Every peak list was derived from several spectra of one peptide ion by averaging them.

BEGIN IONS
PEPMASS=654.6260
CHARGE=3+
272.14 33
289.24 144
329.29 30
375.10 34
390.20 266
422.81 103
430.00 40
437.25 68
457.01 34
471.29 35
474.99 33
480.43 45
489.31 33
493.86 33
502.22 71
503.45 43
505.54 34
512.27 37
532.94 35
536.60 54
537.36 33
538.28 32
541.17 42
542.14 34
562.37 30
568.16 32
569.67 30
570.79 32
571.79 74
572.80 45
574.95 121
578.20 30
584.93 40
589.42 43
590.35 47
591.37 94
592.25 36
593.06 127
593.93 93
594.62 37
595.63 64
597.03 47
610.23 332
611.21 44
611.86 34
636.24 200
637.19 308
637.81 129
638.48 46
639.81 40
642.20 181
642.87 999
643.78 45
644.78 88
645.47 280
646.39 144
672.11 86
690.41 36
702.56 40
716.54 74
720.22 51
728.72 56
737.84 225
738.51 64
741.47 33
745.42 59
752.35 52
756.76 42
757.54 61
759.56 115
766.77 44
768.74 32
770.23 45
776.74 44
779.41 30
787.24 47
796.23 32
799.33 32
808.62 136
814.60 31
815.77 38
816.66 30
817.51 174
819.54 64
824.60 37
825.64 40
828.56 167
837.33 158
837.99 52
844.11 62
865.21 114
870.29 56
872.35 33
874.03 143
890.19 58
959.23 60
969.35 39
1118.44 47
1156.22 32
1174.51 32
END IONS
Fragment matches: 289.24 y2 +NR, 390.20 y3 +T, 590.35 y5 +SL, 422.81 y7++ +SS[Phospho], 817.51 y14++, 874.03 y15++ +L, 329.29 b3 +NTL, 645.47 b6 +TTN, 837.33 b15++, 610.23 y11-H3PO4++, 808.62 y14-H2O++, 865.21 y15-H2O++, 637.81 b12-H3PO4++, 737.84 b14-H3PO4++, 828.56 b15-H2O++, 646.39 b6 M+1
Leading candidate: NTLTTNMNLDSS[Phospho]SLTNR (65%); else NTLTTNMNLDS[Phospho]SSLTNR (25%); else NTLTTNMNLDSSS[Phospho]LTNR (5%)
Localization is not certain.

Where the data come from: The biological source of the sample is Plasmodium falciparum. The fragments were produced by CID. Expect fragment mass errors of up to 0.5 m/z.